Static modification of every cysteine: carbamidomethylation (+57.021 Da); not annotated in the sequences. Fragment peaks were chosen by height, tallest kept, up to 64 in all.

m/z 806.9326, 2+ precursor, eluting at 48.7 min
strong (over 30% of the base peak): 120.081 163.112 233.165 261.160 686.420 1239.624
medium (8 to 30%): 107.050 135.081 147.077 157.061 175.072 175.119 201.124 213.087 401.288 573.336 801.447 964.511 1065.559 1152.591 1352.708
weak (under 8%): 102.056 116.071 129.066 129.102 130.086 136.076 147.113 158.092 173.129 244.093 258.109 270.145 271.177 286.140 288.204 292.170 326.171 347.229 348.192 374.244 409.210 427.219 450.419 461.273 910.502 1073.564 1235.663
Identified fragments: 120.081 is imm F | 136.076 is imm Y | 147.077 is SS-CO internal | 157.061 is SS-H2O internal | 158.092 is y1-NH3 | 173.129 is LS-CO internal | 175.072 is SS internal | 175.119 is y1 | 201.124 is LS internal | 233.165 is a2 | 261.160 is b2 | 271.177 is y2-NH3 | 286.140 is DLG internal | 288.204 is y2 | 348.192 is FLS internal | 374.244 is b3 | 401.288 is y3 | 461.273 is b4 | 573.336 is y5 | 686.420 is y6 | 801.447 is y7 | 964.511 is y8 | 1065.559 is y9 | 1152.591 is y10 | 1239.624 is y11 | 1352.708 is y12
Proposed peptides:
#1 LFLSSTYDLGDILR: 0.99
Mods: none; Precursor mass error: -0.1 ppm; Cleavages seen: 11 of 13; Neutral mass: 1611.851 Da; Stretches of unproven order: L1-F2, G10-D11

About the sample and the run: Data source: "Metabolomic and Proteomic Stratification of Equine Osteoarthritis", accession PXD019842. Sample from Equus caballus. Sample conditions: material: synovial fluid; extract: native (no depletion). Digestion of the proteins employed trypsin. Mass spectrometer: Q Exactive.